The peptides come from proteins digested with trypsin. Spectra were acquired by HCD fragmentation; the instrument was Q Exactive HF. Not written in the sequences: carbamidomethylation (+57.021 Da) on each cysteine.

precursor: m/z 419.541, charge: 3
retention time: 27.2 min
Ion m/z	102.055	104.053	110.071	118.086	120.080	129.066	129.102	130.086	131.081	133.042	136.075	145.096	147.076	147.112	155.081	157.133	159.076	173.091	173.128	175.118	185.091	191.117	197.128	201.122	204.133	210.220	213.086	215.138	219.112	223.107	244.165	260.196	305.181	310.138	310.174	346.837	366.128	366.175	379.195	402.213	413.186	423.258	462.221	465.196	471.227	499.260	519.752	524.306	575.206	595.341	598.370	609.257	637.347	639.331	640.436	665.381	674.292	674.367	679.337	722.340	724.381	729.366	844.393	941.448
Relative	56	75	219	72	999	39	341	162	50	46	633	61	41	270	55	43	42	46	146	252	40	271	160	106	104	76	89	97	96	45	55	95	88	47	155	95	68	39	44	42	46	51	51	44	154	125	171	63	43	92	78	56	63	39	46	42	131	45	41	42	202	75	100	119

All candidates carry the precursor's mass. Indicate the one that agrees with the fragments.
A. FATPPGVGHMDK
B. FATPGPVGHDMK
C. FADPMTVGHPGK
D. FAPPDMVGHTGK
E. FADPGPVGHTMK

Selected: D, FAPPDMVGHTGK. Counting the matched b and y ions gives 3 for A, 3 for B, 4 for C, 10 for D and 4 for E.

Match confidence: almost certain, 99%
Fragment assignments:
  147.112 y1
  204.133 y2
  305.181 y3
  499.260 y5
  729.366 y7
  844.393 y8
  941.448 y9
  471.227 y9^2+
  519.752 y10^2+
  346.837 y10^3+
  219.112 b2
  129.102 y1-H2O
  130.086 y1-NH3
  462.221 y9-H2O^2+
  191.117 a2
  131.081 int TG-CO
  159.076 int TG
  185.091 int PD-CO
  213.086 int PD
  310.138 int PPD
  104.053 imm(M)
  110.071 imm(H)
  120.080 imm(F)